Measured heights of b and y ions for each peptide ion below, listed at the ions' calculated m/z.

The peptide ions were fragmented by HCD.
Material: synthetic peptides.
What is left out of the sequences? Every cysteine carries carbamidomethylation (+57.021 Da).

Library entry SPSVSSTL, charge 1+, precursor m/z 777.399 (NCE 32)
185.092 : 70 <b2>;
233.150 : 28 <y2>;
272.124 : 100 <b3>;
371.193 : 89 <b4>;
458.225 : 83 <b5>;
545.257 : 11 <b6>;
646.304 : 11 <b7>;
690.367 : 19 <y7>

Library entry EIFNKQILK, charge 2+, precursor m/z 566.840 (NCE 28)
147.113 : 69 <y1>;
243.134 : 33 <b2>;
260.197 : 34 <y2>;
372.242 : 6 <y6++>;
373.281 : 12 <y3>;
380.703 : 5 <b6++>;
390.202 : 5 <b3>;
445.777 : 60 <y7++>;
501.340 : 15 <y4>;
502.319 : 28 <y8++>;
629.434 : 19 <y5>;
632.340 : 10 <b5>;
743.477 : 37 <y6>;
760.399 : 14 <b6>;
873.483 : 35 <b7>;
890.546 : 100 <y7>;
986.567 : 16 <b8>

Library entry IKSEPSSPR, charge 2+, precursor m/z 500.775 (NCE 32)
175.119 : 3 <y1>;
242.186 : 15 <b2>;
272.172 : 1 <y2>;
329.218 : 4 <b3>;
444.233 : 39 <y8++>;
458.261 : 6 <b4>;
543.289 : 81 <y5>;
672.331 : 11 <y6>;
759.363 : 100 <y7>;
887.458 : 6 <y8>

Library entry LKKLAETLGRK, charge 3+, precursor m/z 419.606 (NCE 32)
147.113 : 5 <y1>;
237.163 : 13 <y4++>;
242.186 : 20 <b2>;
287.687 : 17 <y5++>;
303.214 : 3 <y2>;
342.226 : 6 <b6++>;
352.208 : 4 <y6++>;
360.235 : 93 <y3>;
370.281 : 11 <b3>;
387.727 : 12 <y7++>;
392.750 : 2 <b7++>;
444.269 : 31 <y8++>;
473.319 : 79 <y4>;
483.365 : 5 <b4>;
508.317 : 100 <y9++>;
554.402 : 2 <b5>;
555.853 : 2 <b10++>;
572.364 : 60 <y10++>;
574.367 : 79 <y5>;
683.445 : 5 <b6>;
703.410 : 43 <y6>;
774.447 : 93 <y7>;
784.493 : 6 <b7>;
887.531 : 77 <y8>;
1015.626 : 11 <y9>

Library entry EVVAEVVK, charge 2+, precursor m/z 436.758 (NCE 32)
147.113 : 21 <y1>;
229.118 : 15 <b2>;
246.181 : 34 <y2>;
322.703 : 6 <y6++>;
328.187 : 3 <b3>;
345.250 : 21 <y3>;
372.237 : 2 <y7++>;
399.224 : 28 <b4>;
474.292 : 29 <y4>;
545.329 : 100 <y5>;
644.398 : 59 <y6>;
743.466 : 2 <y7>

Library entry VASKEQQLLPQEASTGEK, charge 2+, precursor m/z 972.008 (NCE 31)
147.113 : 3 <y1>;
171.113 : 3 <b2>;
258.145 : 4 <b3>;
276.155 : 2 <y2>;
333.177 : 7 <y3>;
386.240 : 4 <b4>;
434.225 : 8 <y4>;
515.282 : 12 <b5>;
521.257 : 12 <y5>;
592.294 : 12 <y6>;
643.341 : 7 <b6>;
721.336 : 7 <y7>;
771.400 : 7 <b7>;
843.439 : 4 <y15++>;
849.395 : 3 <y8>;
884.484 : 11 <b8>;
886.955 : 6 <y16++>;
922.473 : 2 <y17++>;
946.448 : 100 <y9>;
997.568 : 22 <b9>;
1059.532 : 24 <y10>;
1172.616 : 13 <y11>;
1300.674 : 6 <y12>;
1351.722 : 1 <b12>;
1428.733 : 5 <y13>;
1557.776 : 5 <y14>

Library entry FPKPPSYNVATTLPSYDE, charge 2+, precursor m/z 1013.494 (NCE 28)
148.060 : 1 <y1>;
245.128 : 1 <b2>;
263.087 : 6 <y2>;
373.223 : 4 <b3>;
426.151 : 8 <y3>;
513.183 : 3 <y4>;
515.771 : 2 <b9++>;
551.290 : 2 <b10++>;
610.235 : 100 <y5>;
652.338 : 1 <b12++>;
708.880 : 1 <b13++>;
723.320 : 9 <y6>;
817.424 : 2 <b7>;
931.467 : 4 <b8>;
939.960 : 2 <y17++>;
1030.536 : 5 <b9>;
1101.573 : 6 <b10>;
1202.620 : 5 <b11>;
1303.668 : 8 <b12>;
1416.752 : 45 <b13>;
1600.837 : 1 <b15>;
1653.764 : 1 <y15>

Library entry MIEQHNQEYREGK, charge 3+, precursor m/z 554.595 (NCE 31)
147.113 : 3 <y1>;
204.134 : 6 <y2>;
245.132 : 15 <b2>;
326.674 : 4 <y5++>;
374.174 : 2 <b3>;
391.196 : 2 <y6++>;
489.278 : 3 <y4>;
512.246 : 5 <y8++>;
580.776 : 28 <y9++>;
644.805 : 12 <y10++>;
652.341 : 9 <y5>;
709.326 : 100 <y11++>;
729.825 : 3 <b11++>;
758.336 : 5 <b12++>;
765.868 : 51 <y12++>;
781.384 : 6 <y6>;
909.442 : 5 <y7>;
1010.436 : 1 <b8>;
1023.485 : 10 <y8>;
1160.544 : 5 <y9>

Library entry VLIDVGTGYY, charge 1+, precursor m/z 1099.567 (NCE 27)
182.081 : 4 <y1>;
213.160 : 36 <b2>;
326.244 : 10 <b3>;
345.145 : 11 <y2>;
402.166 : 6 <y3>;
441.271 : 100 <b4>;
503.214 : 11 <y4>;
540.339 : 33 <b5>;
560.235 : 23 <y5>;
597.361 : 18 <b6>;
659.304 : 31 <y6>;
698.408 : 17 <b7>;
755.430 : 27 <b8>;
774.330 : 12 <y7>;
887.415 : 7 <y8>;
918.493 : 21 <b9>

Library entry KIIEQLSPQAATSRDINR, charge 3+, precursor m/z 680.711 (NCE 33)
175.119 : 26 <y1>;
242.186 : 17 <b2>;
289.162 : 3 <y2>;
355.270 : 12 <b3>;
402.246 : 33 <y3>;
466.749 : 1 <y8++>;
484.313 : 3 <b4>;
502.268 : 3 <y9++>;
517.273 : 4 <y4>;
566.297 : 1 <y10++>;
612.372 : 3 <b5>;
614.823 : 37 <y11++>;
658.339 : 54 <y12++>;
714.881 : 42 <y13++>;
725.456 : 3 <b6>;
778.911 : 47 <y14++>;
812.488 : 3 <b7>;
819.944 : 1 <b15++>;
843.432 : 72 <y15++>;
899.974 : 100 <y16++>;
956.516 : 24 <y17++>

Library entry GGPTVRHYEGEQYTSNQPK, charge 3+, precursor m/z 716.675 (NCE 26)
147.113 : 6 <y1>;
244.166 : 43 <y2>;
353.193 : 6 <b7++>;
372.224 : 4 <y3>;
434.725 : 22 <b8++>;
483.238 : 3 <y8++>;
499.246 : 58 <b9++>;
527.757 : 14 <b10++>;
568.320 : 9 <b6>;
573.299 : 21 <y5>;
592.278 : 56 <b11++>;
640.791 : 3 <y11++>;
656.307 : 100 <b12++>;
674.347 : 65 <y6>;
705.379 : 20 <b7>;
722.323 : 7 <y12++>;
737.839 : 40 <b13++>;
788.363 : 10 <b14++>;
831.879 : 5 <b15++>;
837.410 : 57 <y7>;
868.442 : 10 <b8>;
868.903 : 14 <y14++>;
888.900 : 9 <b16++>;
918.437 : 11 <y15++>;
952.930 : 44 <b17++>;
965.469 : 25 <y8>;
968.961 : 11 <y16++>;
997.485 : 7 <b9>;
1017.487 : 6 <y17++>;
1054.506 : 4 <b10>;
1094.511 : 6 <y9>;
1151.533 : 25 <y10>;
1183.549 : 13 <b11>;
1280.575 : 7 <y11>;
1311.608 : 3 <b12>

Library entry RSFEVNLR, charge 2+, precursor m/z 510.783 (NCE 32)
175.119 : 100 <y1>;
244.140 : 3 <b2>;
288.203 : 7 <y2>;
391.209 : 4 <b3>;
402.246 : 6 <y3>;
501.314 : 28 <y4>;
520.251 : 42 <b4>;
619.320 : 26 <b5>;
630.357 : 11 <y5>;
733.363 : 52 <b6>;
777.425 : 26 <y6>;
846.447 : 23 <b7>;
864.457 : 59 <y7>

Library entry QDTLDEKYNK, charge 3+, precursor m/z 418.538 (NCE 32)
147.113 : 46 <y1>;
244.093 : 11 <b2>;
261.156 : 53 <y2>;
276.661 : 16 <y4++>;
341.182 : 40 <y5++>;
345.140 : 4 <b3>;
398.695 : 73 <y6++>;
424.219 : 100 <y3>;
455.237 : 53 <y7++>;
505.761 : 20 <y8++>;
552.314 : 41 <y4>;
554.251 : 11 <b9++>;
563.275 : 9 <y9++>;
573.251 : 1 <b5>;
681.357 : 34 <y5>;
796.384 : 86 <y6>;
909.468 : 13 <y7>